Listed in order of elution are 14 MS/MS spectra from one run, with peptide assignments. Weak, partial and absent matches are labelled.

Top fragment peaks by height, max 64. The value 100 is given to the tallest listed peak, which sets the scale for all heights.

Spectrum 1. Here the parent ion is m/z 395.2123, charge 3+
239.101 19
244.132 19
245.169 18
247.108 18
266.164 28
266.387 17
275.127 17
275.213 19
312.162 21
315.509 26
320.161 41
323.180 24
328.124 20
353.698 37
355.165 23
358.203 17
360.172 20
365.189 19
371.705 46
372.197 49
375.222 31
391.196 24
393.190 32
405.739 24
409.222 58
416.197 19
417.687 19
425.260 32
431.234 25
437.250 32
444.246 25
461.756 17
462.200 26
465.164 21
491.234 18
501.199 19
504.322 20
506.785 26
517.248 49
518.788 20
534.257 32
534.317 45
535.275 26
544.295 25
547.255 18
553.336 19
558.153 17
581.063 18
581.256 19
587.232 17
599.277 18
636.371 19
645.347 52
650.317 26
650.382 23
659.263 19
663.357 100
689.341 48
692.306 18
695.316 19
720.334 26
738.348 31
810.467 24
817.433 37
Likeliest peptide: none found
Observed mass: 1182.615 Da

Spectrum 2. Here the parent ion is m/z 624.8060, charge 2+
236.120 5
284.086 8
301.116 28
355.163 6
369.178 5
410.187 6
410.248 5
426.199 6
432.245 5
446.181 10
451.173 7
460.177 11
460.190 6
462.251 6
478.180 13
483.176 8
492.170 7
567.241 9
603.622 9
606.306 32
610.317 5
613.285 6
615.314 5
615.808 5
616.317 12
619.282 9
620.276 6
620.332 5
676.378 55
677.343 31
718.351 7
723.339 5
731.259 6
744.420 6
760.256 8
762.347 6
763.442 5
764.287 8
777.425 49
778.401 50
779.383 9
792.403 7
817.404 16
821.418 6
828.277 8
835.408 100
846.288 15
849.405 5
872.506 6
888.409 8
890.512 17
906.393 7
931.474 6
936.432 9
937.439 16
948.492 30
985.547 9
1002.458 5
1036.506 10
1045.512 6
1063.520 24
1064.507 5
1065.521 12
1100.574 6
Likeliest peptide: GQDLGTAGSC[Propionamide]LR, 0.99
Error: +3.7 ppm; Bonds covered: 7 of 11; Observed mass: 1247.597 Da; Specificity: one end was not made by the enzyme
Explained peaks:
835.408 → y8
778.401 → y7
606.306 → y5
677.343 → y6
948.492 → y9
301.116 → b3
1063.520 → y10
817.404 → y8-H2O
284.086 → b3-NH3
931.474 → y9-NH3
462.251 → y3
1045.512 → y10-H2O
615.808 → p-H2O++

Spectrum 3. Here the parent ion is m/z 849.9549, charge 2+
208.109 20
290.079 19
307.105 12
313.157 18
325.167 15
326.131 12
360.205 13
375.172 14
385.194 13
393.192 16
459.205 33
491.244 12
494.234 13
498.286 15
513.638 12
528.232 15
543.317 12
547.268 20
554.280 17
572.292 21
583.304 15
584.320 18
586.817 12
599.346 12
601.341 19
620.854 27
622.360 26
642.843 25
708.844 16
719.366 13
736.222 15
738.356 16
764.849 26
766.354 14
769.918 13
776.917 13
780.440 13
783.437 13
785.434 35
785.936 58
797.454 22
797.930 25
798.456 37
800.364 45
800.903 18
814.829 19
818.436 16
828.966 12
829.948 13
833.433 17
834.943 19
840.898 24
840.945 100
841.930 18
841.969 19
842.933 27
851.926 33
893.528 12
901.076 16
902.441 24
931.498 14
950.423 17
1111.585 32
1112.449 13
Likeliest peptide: ESLELC[Propionamide]RPVLQQGR, 0.35
Observed mass: 1697.895 Da
Explained peaks:
840.945 → p-H2O++
785.936 → y13++ M+1
785.434 → y13++
459.205 → b4
620.854 → y10++
902.441 → b7
797.454 → y7
572.292 → b5
601.341 → y5
584.320 → y5-NH3
554.280 → b5-H2O
776.917 → y13-NH3++
360.205 → y3
780.440 → y7-NH3
491.244 → b8-H2O++

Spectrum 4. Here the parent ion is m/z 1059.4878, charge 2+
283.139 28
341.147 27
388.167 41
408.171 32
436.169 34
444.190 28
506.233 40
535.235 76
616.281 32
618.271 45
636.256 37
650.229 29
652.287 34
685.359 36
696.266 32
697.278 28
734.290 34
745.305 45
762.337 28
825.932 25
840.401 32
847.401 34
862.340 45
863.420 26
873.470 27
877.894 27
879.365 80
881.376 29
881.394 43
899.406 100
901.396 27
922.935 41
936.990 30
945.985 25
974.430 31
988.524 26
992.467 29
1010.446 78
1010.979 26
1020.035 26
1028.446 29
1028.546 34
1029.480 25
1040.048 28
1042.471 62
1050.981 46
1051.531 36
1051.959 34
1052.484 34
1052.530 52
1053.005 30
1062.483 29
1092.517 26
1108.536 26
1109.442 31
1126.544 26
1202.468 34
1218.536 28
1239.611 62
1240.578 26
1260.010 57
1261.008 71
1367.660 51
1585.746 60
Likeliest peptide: VC[Propionamide]NFTDGALVQHQEWDGK, 0.85
Error: -1.2 ppm; Bonds covered: 8 of 17; Observed mass: 2116.961 Da; Specificity: one end was not made by the enzyme
Explained peaks:
899.406 → y7
879.365 → b8
1010.446 → y8-NH3
535.235 → b4
1239.611 → y10
1367.660 → y12
1050.981 → p-NH3++
745.305 → y6-NH3
862.340 → b8-NH3
618.271 → b5-H2O
881.394 → y7-H2O
388.167 → b3
922.935 → y16++
734.290 → b6-NH3
436.169 → int(C[Propionamide]NF)
616.281 → y5-H2O
974.430 → b9-H2O
992.467 → b9
444.190 → int(QEW)
762.337 → y6
1108.536 → y9-H2O
1126.544 → y9

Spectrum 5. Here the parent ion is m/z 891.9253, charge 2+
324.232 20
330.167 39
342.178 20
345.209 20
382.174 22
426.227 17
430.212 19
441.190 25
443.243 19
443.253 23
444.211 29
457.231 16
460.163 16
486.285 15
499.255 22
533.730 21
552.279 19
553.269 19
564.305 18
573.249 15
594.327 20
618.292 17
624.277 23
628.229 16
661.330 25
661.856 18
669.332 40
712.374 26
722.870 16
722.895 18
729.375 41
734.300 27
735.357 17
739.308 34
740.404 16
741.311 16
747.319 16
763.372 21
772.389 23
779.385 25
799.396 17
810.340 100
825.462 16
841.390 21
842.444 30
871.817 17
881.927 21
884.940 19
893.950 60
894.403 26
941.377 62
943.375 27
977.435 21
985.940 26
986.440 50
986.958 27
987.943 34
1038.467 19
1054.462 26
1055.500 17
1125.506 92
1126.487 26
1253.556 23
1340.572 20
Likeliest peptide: ESIISGAALMADSSC[Propionamide]TR, 0.98
Error: +4.1 ppm; Bonds covered: 9 of 16; Observed mass: 1781.836 Da; Specificity: one end was not made by the enzyme
Explained peaks:
810.340 → y7
1125.506 → y10
941.377 → y8
729.375 → b8
330.167 → b3
739.308 → y6
1054.462 → y9
624.277 → y5
443.253 → b4
1253.556 → y12
1340.572 → y13

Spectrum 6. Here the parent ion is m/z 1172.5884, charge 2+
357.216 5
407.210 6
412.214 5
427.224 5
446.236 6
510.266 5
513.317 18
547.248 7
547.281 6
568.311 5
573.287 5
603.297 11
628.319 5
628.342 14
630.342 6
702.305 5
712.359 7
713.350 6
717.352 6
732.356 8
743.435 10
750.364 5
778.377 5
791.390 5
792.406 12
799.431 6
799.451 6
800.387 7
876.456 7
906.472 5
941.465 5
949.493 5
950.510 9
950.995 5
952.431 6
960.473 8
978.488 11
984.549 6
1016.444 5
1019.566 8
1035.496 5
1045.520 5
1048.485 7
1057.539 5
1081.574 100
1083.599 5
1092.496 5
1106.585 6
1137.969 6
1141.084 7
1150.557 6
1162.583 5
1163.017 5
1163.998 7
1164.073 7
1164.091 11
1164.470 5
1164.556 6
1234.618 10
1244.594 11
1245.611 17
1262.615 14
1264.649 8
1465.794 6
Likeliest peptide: TETITGFQ[Deamidated]VDAVPANGQTPIQR, 0.80 / TETITGFQVDAVPANGQTPIQR isolated at M+1, 0.10
The 1 Da shift has two readings: isotope or deamidation.
Source protein: Fibronectin (FN1, P02751); Observed mass: 2343.162 Da
Explained peaks (best match):
1081.574 → y10
513.317 → y4
1245.611 → b12-H2O
978.488 → b9
603.297 → b6
960.473 → b9-H2O
732.356 → b7-H2O
1164.073 → p-NH3++
799.451 → y7
1465.794 → y14
1164.556 → b11
1057.539 → y20++
750.364 → b7
427.224 → b4-H2O
941.465 → y18-H2O++

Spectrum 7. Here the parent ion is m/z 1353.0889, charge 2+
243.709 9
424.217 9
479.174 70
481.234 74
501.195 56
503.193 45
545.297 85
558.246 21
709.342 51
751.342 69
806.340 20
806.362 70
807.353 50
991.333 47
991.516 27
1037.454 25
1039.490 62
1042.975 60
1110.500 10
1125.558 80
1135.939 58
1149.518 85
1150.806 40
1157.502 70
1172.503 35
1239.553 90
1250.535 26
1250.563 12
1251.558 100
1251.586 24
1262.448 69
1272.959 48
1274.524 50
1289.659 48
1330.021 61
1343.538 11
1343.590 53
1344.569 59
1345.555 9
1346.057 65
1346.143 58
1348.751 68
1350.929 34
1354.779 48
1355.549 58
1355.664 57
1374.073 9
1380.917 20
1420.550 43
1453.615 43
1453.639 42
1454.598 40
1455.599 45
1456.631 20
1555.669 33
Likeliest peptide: EVYEGEVTELTPC[Propionamide]ETEN[Deamidated]PMGGYGK isolated at M+1, 0.45 / EVYEGEVTELTPC[Propionamide]ETENPMGGYGK isolated at M+2, 0.30
The 1 Da shift has two readings: isotope or deamidation.
Observed mass: 2704.163 Da (M+1 peak)
Explained peaks (best match):
1251.558 → b11 M+1
1149.518 → b10
481.234 → y5
806.362 → b7
1343.590 → p-H2O++
709.342 → y7
1455.599 → y13 M+1
1454.598 → y13
1555.669 → y14
1250.563 → b11
424.217 → y4

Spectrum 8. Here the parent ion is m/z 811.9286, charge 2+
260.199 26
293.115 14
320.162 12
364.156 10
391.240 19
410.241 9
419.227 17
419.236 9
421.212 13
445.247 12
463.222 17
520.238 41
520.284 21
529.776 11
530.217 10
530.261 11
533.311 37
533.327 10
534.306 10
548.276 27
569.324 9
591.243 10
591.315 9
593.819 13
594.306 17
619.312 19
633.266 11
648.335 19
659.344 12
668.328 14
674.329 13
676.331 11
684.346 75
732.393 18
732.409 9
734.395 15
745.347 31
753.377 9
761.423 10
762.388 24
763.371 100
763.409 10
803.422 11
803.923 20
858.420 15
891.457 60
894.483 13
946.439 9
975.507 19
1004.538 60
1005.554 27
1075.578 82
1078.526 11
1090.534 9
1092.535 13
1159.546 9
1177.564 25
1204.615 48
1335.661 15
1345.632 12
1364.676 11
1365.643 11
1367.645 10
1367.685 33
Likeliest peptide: VGVYEALKDDSWLK, 0.99
Error: +4.6 ppm; Bonds covered: 11 of 13; Source protein: Malate dehydrogenase, cytoplasmic (MDH1, P40925); Observed mass: 1621.843 Da; Specificity: one end was not made by the enzyme
Explained peaks:
763.371 → y6
1075.578 → y9
684.346 → y11++
891.457 → y7
1004.538 → y8
1204.615 → y10
533.311 → y4
1367.685 → y11
745.347 → y6-H2O
548.276 → b5
260.199 → y2
1177.564 → b11
762.388 → y13++
803.923 → p-NH3++ M+1
648.335 → y5
975.507 → b9
619.312 → b6
732.393 → b7
419.227 → b4
463.222 → int(VYEA)
594.306 → y10-NH3++
293.115 → int(YE)
593.819 → y10-H2O++
320.162 → int(GVY)
1345.632 → b12-H2O
529.776 → y9-NH3++
803.422 → p-NH3++
530.261 → b5-H2O
591.315 → a6
1090.534 → b10
1159.546 → b11-H2O
753.377 → y13-H2O++

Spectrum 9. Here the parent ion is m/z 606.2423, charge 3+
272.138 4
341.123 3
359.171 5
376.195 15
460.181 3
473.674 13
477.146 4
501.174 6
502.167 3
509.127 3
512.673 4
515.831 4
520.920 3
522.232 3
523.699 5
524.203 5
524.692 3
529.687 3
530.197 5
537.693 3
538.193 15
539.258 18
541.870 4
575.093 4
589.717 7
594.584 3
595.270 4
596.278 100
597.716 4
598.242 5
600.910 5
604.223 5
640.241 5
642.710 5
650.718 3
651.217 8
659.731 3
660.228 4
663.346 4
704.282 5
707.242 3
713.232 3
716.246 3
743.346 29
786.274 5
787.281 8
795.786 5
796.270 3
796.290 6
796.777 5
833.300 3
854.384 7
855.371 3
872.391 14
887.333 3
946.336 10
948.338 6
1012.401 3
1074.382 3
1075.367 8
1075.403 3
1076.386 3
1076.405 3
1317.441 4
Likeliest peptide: LISWYDNEFGYSNR with an iron(III) ion in place of three protons (+52.911 Da); the site is not settled, 0.90
Source protein: Glyceraldehyde-3-phosphate dehydrogenase (GAPDH, P04406); Observed mass: 1815.705 Da
Explained peaks:
596.278 → y5
743.346 → y6
539.258 → y4
376.195 → y3
872.391 → y7
854.384 → y7-H2O
796.290 → y12++ M+1
359.171 → y3-NH3
795.786 → y12++
575.093 → int(YD[Cation:Fe]NE)
663.346 → b5
1317.441 → y10
272.138 → y2-NH3
855.371 → y7-NH3
1074.382 → b8
522.232 → y4-NH3
650.718 → y10-NH3++

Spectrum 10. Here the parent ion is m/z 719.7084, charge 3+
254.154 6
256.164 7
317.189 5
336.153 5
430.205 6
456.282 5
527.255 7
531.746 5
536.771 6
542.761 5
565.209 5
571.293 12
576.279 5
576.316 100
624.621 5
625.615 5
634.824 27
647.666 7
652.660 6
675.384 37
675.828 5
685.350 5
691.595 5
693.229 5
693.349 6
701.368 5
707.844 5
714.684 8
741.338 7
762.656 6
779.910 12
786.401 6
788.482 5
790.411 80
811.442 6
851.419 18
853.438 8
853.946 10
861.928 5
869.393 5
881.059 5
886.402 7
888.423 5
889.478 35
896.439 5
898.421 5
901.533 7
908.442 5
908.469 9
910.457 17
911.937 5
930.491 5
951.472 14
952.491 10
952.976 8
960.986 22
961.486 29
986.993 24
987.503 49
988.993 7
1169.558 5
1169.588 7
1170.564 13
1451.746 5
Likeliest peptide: ALASLM[Oxidation]TYKCAVVDVPFGGAK, 0.90
Error: +1.1 ppm; Bonds covered: 8 of 20; Observed mass: 2156.103 Da
Explained peaks:
576.316 → y6
790.411 → y8
987.503 → y19++ M+1
675.384 → y7
889.478 → y9
961.486 → b19-H2O++
634.824 → b12++
986.993 → y19++
851.419 → y16++
951.472 → y18++
256.164 → b3
430.205 → int(PFGGA)
456.282 → b5
1169.558 → b11
576.279 → b11-H2O++

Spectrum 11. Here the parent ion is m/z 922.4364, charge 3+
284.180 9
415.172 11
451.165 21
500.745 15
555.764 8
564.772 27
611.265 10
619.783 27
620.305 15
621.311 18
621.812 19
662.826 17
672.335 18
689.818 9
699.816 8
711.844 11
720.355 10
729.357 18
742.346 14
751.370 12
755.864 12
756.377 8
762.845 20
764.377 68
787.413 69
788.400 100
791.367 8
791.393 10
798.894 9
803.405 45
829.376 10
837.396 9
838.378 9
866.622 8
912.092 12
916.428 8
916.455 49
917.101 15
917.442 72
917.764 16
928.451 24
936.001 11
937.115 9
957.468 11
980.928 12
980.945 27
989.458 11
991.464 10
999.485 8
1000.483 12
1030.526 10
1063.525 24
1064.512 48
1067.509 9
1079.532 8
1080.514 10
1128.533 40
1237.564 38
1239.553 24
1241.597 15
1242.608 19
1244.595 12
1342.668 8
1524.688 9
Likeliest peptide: AYHEQLSVAEITNAC[Propionamide]FEPAN[Deamidated]QMVK, 0.70 / AYHEQLSVAEITNAC[Propionamide]FEPANQ[Deamidated]MVK, 0.20
These differ only in where the modification sits.
Observed mass: 2764.287 Da
Explained peaks (best match):
788.400 → y7
917.442 → y8
764.377 → b14++
1064.512 → y9
1128.533 → b10
619.783 → y10++
564.772 → b10++
980.945 → b17-NH3++
928.451 → b8
451.165 → int(C[Propionamide]FE)
762.845 → y13++
621.812 → b11++ M+1
621.311 → b11++
662.826 → b12-H2O++
620.305 → y5
742.346 → b6
755.864 → b14-NH3++
989.458 → b17++
611.265 → b5-H2O
829.376 → b7
720.355 → b13-NH3++
1524.688 → y13
916.428 → p-H2O+++
1342.668 → b12
555.764 → b10-H2O++
999.485 → b9

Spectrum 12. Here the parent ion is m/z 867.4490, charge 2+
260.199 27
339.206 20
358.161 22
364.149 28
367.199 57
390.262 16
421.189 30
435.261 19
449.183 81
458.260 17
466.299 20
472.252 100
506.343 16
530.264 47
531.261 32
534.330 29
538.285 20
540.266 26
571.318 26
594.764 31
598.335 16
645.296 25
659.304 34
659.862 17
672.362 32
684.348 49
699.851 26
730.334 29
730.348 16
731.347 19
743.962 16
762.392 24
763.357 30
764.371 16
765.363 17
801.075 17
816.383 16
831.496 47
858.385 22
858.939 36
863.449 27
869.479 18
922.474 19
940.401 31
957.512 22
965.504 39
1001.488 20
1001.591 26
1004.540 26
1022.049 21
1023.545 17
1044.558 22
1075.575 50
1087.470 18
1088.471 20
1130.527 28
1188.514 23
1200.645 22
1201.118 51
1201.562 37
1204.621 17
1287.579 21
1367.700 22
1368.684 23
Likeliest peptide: [Glu->pyro-Glu]-EVGVYEALKDDSWLK, 0.75
Observed mass: 1732.883 Da
Explained peaks:
367.199 → b4
1075.575 → y9
684.348 → y11++
530.264 → b5
1201.562 → b11
858.939 → p-NH3++
659.304 → b6
763.357 → y6
730.334 → b7
364.149 → int(YEA)
260.199 → y2
1004.540 → y8
762.392 → y13++
1367.700 → y11
538.285 → y9++
339.206 → a4
1204.621 → y10

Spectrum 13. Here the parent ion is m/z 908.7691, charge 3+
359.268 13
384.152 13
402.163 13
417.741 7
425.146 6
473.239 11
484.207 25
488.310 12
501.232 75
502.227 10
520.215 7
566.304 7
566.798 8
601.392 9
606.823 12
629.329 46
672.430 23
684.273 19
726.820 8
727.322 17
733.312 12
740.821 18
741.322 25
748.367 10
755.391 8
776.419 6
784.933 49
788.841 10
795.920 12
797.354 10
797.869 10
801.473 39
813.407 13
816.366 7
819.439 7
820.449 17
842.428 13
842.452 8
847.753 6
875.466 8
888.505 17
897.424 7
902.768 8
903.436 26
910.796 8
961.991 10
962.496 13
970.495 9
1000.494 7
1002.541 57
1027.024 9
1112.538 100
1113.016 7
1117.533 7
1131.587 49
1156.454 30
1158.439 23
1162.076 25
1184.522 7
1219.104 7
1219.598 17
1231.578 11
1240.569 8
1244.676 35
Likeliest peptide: DATNVGDEGGFAPNILENSEALELVK, carrying a sodium ion in place of a proton (+21.982 Da) at an undetermined site, 0.90
Source protein: Gamma-enolase (ENO2, P09104); Observed mass: 2723.285 Da
Explained peaks:
1112.538 → y21++
501.232 → b5
1002.541 → y9
1131.587 → y10
784.933 → y14++
801.473 → y7
1244.676 → y11
1156.454 → b12
1162.076 → y22++
484.207 → b5-NH3
672.430 → y6
1219.598 → y23++ M+1
888.505 → y8
820.449 → y15++
359.268 → y3
384.152 → b4-H2O
402.163 → b4
488.310 → y4
473.239 → a5
601.392 → y5
902.768 → p-H2O+++
566.304 → y10++
1219.104 → y23++
776.419 → y14-NH3++

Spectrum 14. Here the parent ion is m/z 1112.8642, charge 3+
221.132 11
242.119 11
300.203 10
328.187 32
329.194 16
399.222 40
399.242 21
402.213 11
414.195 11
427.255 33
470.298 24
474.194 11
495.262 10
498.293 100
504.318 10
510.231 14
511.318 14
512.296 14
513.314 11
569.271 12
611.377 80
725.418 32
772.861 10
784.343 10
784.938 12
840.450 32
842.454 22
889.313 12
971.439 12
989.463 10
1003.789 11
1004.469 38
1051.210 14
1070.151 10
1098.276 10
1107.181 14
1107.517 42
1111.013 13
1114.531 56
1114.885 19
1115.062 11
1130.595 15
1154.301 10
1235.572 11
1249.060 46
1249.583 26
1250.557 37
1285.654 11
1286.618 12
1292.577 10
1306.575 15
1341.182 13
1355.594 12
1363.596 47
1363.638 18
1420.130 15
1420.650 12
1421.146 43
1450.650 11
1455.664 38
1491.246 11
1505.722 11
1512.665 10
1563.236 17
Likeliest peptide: VDIVAINDPFIDLNYMVYMFQYDS[Formyl]THGK, 0.20 / VDIVAINDPFIDLNYMVYMFQYDST[Formyl]HGK, 0.10
These differ only in where the modification sits.
Observed mass: 3335.571 Da
Explained peaks (best match):
498.293 → b5
611.377 → b6
1363.596 → y22++
1249.060 → y20++
1107.517 → p-NH3+++ M+1
399.222 → int(DIVA)
1455.664 → y24++
427.255 → b4
328.187 → b3
725.418 → b7
840.450 → b8
470.298 → a5
1306.575 → y21++
1420.130 → y23++
1107.181 → p-NH3+++
414.195 → int(AIND)
474.194 → int(NDPF)

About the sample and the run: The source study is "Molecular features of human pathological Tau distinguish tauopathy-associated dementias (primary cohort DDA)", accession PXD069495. The sample originates from Homo sapiens. Pathological Tau was isolated from post-mortem brains of people with different tauopathies (Alzheimer disease, familial AD, chronic traumatic encephalopathy, corticobasal degeneration, Pick's disease, progressive supranuclear palsy, dementia with Lewy bodies) and healthy controls to map disease-specific post-translational modifications. This subset holds data-dependent acquisition runs of sarkosyl-insoluble Tau fractions from Alzheimer disease and chronic traumatic encephalopathy cases. enzyme=trypsin. Mass spectrometer: timsTOF Pro.